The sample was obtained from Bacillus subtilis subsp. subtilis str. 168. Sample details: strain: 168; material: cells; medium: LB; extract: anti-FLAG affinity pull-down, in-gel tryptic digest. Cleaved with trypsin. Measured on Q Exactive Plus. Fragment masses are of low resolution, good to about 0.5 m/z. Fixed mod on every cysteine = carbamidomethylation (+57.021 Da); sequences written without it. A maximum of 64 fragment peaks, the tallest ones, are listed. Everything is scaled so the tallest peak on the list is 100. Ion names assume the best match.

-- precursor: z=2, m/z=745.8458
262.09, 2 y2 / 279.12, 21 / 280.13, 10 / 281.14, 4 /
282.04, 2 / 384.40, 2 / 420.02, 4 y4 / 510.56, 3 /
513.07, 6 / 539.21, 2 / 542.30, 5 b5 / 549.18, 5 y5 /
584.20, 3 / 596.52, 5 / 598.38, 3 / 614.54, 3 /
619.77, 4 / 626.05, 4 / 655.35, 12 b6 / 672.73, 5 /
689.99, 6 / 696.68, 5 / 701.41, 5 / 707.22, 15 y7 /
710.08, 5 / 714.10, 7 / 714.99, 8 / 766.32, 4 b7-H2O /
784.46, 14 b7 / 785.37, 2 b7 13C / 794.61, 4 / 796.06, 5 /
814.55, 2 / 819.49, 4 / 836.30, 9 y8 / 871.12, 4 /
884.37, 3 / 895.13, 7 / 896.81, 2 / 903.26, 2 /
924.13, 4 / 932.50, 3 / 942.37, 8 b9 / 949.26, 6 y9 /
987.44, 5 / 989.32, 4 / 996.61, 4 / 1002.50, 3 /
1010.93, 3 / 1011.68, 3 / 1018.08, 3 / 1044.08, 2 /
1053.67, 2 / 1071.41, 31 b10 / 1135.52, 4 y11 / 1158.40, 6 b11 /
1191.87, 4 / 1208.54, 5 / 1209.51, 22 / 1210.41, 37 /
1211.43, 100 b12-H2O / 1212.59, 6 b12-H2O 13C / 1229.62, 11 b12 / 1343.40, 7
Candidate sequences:
#1 ILEGEIESAESANE (very high)
Molecular formula: C61H99N15O28
Calculated mass: 1489.6784 Da
Explained intensity: 49%
Backbone bonds with an ion: 8 of 13
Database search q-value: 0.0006
Termini: one end was not made by the enzyme
Stretches of unproven order: I1-E3, G4-E5, S8-A9, N13-E14